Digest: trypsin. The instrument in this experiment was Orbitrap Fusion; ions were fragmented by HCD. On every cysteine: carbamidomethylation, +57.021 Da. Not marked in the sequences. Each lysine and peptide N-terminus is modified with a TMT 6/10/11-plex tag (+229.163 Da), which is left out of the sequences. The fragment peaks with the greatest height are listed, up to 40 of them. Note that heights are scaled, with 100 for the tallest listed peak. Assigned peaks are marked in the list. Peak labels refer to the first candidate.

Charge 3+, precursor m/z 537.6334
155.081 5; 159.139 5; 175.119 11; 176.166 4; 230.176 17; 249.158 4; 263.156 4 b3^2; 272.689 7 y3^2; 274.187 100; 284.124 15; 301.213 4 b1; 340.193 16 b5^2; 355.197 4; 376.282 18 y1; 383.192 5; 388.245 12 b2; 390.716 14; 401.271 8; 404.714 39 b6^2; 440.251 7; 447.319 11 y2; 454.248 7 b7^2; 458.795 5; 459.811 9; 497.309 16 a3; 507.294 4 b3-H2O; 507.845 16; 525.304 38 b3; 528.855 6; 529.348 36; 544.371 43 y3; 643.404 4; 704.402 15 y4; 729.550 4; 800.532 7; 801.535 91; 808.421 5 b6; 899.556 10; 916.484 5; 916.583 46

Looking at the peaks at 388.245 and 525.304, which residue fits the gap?
The match is histidine (H): gap 137.059, residue mass 137.059.

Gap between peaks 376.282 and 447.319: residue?
The distance between the peaks is 71.037, which fits the residue mass of alanine (A), 71.037.

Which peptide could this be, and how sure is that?
ASHPGEVCPAK
Confidence in the match: very high